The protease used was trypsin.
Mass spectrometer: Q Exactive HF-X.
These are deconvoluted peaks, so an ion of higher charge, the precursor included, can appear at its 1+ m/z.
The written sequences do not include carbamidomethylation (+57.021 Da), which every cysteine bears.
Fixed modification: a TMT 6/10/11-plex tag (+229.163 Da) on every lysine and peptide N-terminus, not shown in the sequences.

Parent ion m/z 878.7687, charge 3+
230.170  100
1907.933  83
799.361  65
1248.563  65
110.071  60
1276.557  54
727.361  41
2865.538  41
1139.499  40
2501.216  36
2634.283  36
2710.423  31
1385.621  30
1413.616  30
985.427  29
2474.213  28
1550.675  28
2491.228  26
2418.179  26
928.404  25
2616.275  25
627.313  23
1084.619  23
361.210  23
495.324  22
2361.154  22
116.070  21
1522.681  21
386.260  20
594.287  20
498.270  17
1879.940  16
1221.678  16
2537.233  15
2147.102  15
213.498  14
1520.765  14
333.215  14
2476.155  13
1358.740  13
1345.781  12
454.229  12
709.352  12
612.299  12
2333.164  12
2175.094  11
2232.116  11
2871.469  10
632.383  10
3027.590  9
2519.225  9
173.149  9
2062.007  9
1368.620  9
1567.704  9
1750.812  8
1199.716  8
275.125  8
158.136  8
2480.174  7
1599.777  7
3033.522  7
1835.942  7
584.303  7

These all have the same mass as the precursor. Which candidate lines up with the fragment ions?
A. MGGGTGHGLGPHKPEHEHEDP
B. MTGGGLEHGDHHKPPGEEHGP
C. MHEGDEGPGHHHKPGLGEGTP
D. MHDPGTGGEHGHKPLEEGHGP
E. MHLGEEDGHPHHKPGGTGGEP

Answer: C

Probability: 99%
Annotated peaks: 110.071 is immonium H; 116.070 is y1; 230.170 is cleaved tag; 275.125 is internal HH; 333.215 is a1; 361.210 is b1; 454.229 is internal PGLGE; 495.324 is internal HK; 498.270 is b2; 612.299 is y7-H2O; 627.313 is b3; 632.383 is internal HHK; 709.352 is y8-H2O; 727.361 is y8; 799.361 is b5; 928.404 is b6; 985.427 is b7; 1084.619 is y9; 1139.499 is b9; 1221.678 is y10; 1248.563 is a10; 1276.557 is b10; 1358.740 is y11; 1385.621 is a11; 1413.616 is b11; 1522.681 is a12; 1550.675 is b12; 1835.942 is y16; 1879.940 is a13; 1907.933 is b13; 2062.007 is b15; 2147.102 is a16; 2175.094 is b16; 2232.116 is b17; 2333.164 is a18; 2361.154 is b18; 2418.179 is b19; 2491.228 is a20; 2501.216 is b20-H2O; 2519.225 is b20; 2634.283 is p